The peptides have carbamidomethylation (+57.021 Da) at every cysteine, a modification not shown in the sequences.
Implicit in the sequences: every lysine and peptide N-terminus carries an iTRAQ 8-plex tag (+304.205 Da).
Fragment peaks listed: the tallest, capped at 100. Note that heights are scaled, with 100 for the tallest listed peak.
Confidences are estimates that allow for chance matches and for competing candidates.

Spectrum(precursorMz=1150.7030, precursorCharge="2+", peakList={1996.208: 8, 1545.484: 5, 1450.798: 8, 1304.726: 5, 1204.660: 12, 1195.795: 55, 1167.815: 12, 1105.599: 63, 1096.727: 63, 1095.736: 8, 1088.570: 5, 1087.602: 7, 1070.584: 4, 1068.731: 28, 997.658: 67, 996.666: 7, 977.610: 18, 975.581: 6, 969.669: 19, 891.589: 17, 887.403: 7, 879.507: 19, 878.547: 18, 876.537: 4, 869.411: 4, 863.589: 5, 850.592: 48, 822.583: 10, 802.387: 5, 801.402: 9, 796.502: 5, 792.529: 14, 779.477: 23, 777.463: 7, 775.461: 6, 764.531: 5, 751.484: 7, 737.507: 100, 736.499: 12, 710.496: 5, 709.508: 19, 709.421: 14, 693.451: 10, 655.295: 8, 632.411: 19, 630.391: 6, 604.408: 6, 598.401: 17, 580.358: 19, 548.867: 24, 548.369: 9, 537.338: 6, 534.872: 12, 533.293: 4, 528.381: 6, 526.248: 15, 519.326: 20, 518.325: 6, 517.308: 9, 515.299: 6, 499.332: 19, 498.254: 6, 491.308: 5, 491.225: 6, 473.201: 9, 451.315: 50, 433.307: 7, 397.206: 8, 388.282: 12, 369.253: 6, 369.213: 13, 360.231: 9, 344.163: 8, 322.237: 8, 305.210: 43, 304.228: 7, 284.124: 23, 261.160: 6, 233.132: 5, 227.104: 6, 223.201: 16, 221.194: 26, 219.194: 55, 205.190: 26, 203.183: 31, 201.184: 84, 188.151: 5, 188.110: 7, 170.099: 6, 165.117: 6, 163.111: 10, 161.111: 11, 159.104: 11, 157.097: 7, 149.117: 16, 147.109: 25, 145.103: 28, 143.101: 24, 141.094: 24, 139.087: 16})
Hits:
#1 KLFVVPEGLEEK | 99%
PTMs: only the fixed ones
Formula: C86[13C]21H178N23[15N]3O28
Taxon: Phaeodactylum tricornutum
Observed mass: 2299.391 Da
Peak annotations:
737.507: b1
997.658: b3
1096.727: b4
1105.599: y7
1195.795: b5
451.315: y1
850.592: b2
305.210: intact tag
1068.731: a4
284.124: int(PEG)
969.669: a3
709.508: a1
879.507: y5
580.358: y2
526.248: int(PEGLE)
1204.660: y8
397.206: int(PEGL)
1450.798: y10
433.307: y1-H2O
796.502: b9²⁺
1088.570: y7-NH3

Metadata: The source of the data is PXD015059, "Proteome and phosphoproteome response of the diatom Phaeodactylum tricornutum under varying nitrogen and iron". The sample was prepared from Phaeodactylum tricornutum. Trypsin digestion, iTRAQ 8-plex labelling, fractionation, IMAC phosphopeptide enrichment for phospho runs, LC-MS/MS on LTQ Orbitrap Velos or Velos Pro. Conditions of this sample: material: cells. Enzyme: trypsin. Spectra were acquired on LTQ Orbitrap Velos.